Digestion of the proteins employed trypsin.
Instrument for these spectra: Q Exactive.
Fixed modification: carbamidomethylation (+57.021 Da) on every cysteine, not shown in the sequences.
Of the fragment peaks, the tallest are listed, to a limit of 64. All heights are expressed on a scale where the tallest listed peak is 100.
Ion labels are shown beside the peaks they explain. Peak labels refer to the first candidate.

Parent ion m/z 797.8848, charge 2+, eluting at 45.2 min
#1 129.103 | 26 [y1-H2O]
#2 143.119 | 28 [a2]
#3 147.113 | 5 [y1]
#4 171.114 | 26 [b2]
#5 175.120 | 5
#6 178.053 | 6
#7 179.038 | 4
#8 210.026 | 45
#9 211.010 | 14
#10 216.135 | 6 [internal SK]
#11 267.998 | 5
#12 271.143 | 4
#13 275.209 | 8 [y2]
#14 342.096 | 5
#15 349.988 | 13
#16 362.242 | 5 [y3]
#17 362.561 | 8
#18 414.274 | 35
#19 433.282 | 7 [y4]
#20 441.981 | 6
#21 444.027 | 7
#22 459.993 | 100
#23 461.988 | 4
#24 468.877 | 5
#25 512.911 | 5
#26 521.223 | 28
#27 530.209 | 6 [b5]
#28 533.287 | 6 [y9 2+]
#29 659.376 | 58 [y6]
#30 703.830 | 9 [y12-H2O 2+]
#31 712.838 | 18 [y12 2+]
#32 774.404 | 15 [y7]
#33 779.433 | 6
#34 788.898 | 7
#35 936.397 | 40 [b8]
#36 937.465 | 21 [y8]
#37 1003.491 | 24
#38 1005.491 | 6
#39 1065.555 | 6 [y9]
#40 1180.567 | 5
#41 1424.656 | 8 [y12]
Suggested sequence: AVEDDKYDPEASKK - 0.99
Precursor mass error: +1.8 ppm
Intensity explained: 46%
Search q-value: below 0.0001
Precursor neutral mass: 1593.755 Da
Residues whose order the peaks leave open: A1-V2, E3-D5, P9-E10